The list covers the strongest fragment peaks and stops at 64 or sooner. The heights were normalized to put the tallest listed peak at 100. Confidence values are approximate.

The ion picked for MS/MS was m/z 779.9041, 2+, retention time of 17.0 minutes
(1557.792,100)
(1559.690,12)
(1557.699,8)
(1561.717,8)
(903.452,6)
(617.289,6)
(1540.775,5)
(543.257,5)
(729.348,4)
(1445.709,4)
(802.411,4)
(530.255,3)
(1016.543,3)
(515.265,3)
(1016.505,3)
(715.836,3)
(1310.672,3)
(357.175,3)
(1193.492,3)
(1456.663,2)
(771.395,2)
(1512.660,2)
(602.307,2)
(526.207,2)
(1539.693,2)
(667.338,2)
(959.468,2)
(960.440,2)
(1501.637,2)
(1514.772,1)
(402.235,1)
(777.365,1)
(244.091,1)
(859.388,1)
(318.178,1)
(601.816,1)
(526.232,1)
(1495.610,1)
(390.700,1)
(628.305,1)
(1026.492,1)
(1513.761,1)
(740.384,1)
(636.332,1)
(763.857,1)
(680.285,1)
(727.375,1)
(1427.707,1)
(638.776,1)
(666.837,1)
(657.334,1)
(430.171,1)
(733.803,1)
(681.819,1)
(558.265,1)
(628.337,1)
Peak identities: 318.18 y3 +GNK; 530.26 y5 +PD; 617.29 y6 +S; 802.41 y7 +K(+57.02); 903.45 y8 +T; 1016.54 y9 +L; 601.82 y10^2 +W; 1445.71 y12 +NE; 357.18 b3 +INE; 543.26 b4 +W; 515.27 b8^2; 657.33 y11-H2O^2; 1427.71 y12-H2O; 526.23 b4-NH3; 771.40 p-NH3^2
Best match: INEWLTK(+57.02)SPDGNK [90%]
Chemical formula: C68H107N19O23 | Intensity explained: 19% | Cleavages seen: 8 of 12 | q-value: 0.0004 | Protein: Caldesmon 1 (Cald1, E9QA15) | Protein positions: 721-733 | Precursor neutral mass: 1557.794 Da | Order not shown by the fragments: N2-E3, P9-D10, G11-K13

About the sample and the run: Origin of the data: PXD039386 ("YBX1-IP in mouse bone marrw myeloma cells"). Taxonomy: Mus musculus. Conditions of this sample: material: bone marrow myeloma cells; treatment: immunoprecipitation with anti-YBX1 antibody; extract: YBX1 immunoprecipitate, in-gel trypsin digest. Protease for the digest: trypsin. Recorded with CID fragmentation (instrument: Q Exactive HF).